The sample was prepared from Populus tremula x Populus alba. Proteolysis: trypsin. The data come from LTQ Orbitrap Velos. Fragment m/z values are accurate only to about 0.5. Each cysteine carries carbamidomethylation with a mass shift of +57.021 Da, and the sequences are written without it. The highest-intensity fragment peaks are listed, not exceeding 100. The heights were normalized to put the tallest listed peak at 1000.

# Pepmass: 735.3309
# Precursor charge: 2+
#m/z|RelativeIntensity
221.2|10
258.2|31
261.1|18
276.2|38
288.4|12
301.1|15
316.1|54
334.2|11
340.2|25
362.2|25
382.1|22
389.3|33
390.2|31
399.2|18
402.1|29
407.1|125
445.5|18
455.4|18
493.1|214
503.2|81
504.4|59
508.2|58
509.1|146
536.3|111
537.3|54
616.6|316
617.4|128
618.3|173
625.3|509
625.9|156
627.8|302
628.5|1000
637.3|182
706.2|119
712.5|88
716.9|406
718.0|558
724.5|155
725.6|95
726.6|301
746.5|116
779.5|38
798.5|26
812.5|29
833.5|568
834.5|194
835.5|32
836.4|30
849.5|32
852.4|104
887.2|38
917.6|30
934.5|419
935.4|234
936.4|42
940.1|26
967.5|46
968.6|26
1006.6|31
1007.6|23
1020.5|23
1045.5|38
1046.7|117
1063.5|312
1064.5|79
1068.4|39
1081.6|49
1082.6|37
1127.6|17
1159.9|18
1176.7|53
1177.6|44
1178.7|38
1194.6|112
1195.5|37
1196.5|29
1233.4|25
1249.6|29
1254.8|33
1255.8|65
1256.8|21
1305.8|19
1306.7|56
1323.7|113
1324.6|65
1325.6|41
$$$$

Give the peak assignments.
  276.2 y2+
  503.2 y4+
  618.3 y5+
  746.5 y6+
  833.5 y7+
  934.5 y8+
  1063.5 y9+
  1249.6 y10+
  625.3 y10++
  221.2 b2+
  407.1 b3+
  536.3 b4+
  637.3 b5+
  724.5 b6+
  852.4 b7+
  967.5 b8+
  1081.6 b9+
  1194.6 b10+
  1323.7 b11+
  258.2 y2-H2O+
  1045.5 y9-H2O+
  616.6 y10-H2O++
  1176.7 b10-H2O+
  1306.7 b11-NH3+
  508.2 a4+
  726.6 precursor-H2O++
  537.3 b4+ 13C
  725.6 b6+ 13C
  834.5 y7+ 13C
  935.4 y8+ 13C
  968.6 b8+ 13C
  1082.6 b9+ 13C
  1195.5 b10+ 13C
  1324.6 b11+ 13C

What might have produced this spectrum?
  GYWETSQDNIEK (99%)

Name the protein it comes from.
Uncharacterized protein (POPTR_006G051100v4, A0ACC0SSB4, Populus trichocarpa), residues 1353 to 1364; number of other genes with the same peptide: 4.